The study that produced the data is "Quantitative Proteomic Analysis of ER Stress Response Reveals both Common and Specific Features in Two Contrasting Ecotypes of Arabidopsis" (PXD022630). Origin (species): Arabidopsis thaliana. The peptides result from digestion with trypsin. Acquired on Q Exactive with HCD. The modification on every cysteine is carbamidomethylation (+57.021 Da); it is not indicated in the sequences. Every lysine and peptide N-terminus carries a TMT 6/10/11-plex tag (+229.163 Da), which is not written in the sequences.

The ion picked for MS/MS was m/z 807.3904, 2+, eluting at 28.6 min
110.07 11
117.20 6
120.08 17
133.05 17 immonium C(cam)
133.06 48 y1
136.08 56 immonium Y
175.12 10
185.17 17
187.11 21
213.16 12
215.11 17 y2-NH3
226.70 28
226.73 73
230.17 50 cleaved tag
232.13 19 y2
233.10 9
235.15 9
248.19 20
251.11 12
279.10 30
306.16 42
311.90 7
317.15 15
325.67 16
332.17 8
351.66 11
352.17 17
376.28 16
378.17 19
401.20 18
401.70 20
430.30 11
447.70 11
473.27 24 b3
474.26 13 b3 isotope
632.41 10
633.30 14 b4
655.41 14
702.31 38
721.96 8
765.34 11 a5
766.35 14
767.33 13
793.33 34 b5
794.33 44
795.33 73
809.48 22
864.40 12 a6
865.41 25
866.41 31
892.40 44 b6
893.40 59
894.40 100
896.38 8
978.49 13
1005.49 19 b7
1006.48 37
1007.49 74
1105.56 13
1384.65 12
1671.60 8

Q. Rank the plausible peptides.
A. GADCCVLVYDVN, 0.99

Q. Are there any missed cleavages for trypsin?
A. Missed sites: 0.

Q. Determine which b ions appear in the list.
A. b3, b4, b5, b6 and b7.

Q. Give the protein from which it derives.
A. Ras-related protein RABG3b (RABG3B, O04157), residues 80 to 91; the same sequence is also encoded elsewhere (other genes: 7).